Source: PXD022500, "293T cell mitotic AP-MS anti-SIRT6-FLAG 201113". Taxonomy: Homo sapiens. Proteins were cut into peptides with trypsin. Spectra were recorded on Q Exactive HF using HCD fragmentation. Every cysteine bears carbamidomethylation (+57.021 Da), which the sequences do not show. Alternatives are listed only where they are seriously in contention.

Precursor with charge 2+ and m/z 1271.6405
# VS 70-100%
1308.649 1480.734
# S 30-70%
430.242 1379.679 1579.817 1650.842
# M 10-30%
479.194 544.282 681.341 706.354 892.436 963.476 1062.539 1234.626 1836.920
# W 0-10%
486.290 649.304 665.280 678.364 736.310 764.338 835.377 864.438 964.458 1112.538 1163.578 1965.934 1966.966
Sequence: KVWYEWAVTAPVCSAIHNPTGR - 99%
Monoisotopic mass: 2541.2587 Da | Share of listed intensity explained: 91% | Cleavages seen: 11 of 21 | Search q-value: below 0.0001 | From protein: Protein arginine N-methyltransferase 5 (PRMT5, O14744) | Residues: 610-631 | Order not fixed by the main ion series: K1-Y4, P11-V12, C13-I16, P19-R22
Matched peaks: 430.242 [y4]; 544.282 [y5]; 681.341 [y6]; 1112.538 [y10]; 1308.649 [y12]; 1379.679 [y13]; 1480.734 [y14]; 1579.817 [y15]; 1650.842 [y16]; 1836.920 [y17]; 1965.934 [y18]; 706.354 [b5]; 892.436 [b6]; 963.476 [b7]; 1062.539 [b8]; 1163.578 [b9]; 1234.626 [b10]; 678.364 [a5]; 864.438 [a6]; 479.194 [int WYE]